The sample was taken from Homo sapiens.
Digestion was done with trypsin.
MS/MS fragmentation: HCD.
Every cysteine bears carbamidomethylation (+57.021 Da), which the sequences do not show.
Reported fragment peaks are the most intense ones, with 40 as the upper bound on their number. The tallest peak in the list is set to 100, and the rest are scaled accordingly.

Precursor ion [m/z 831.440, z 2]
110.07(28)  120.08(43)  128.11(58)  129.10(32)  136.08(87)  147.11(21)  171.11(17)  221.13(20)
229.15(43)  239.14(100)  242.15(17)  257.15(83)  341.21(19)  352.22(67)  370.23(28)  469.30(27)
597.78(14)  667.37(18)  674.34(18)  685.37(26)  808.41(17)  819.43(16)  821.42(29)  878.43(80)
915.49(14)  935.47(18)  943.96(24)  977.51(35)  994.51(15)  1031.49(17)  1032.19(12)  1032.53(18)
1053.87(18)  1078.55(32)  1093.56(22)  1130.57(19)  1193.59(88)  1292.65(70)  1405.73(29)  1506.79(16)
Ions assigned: {"147.11": "y1", "674.34": "y6", "821.42": "y7", "878.43": "y8", "977.51": "y9", "1078.55": "y10", "1193.59": "y11", "1292.65": "y12", "1405.73": "y13", "1506.79": "y14", "257.15": "b2", "370.23": "b3", "469.30": "b4", "685.37": "b6", "129.10": "y1-H2O", "239.14": "b2-H2O", "352.22": "b3-H2O", "667.37": "b6-H2O", "128.11": "a1", "229.15": "a2", "242.15": "int(QI)", "120.08": "immonium F"}
Peptide call: [+42.0106]-LTIVDTVGFGDQINK
Certainty: 99%
Not ruled out: none in contention
Mods: acetylation on the N-terminus; Calculated monoisotopic mass: 1660.8672 Da; Share of listed intensity explained: 71%; Backbone bonds with an ion: 10 of 14; From protein: Septin-11 (SEPTIN11, Q9NVA2); Residues: 96-110; Taxon: Homo sapiens; Order not fixed by the main ion series: G10-N14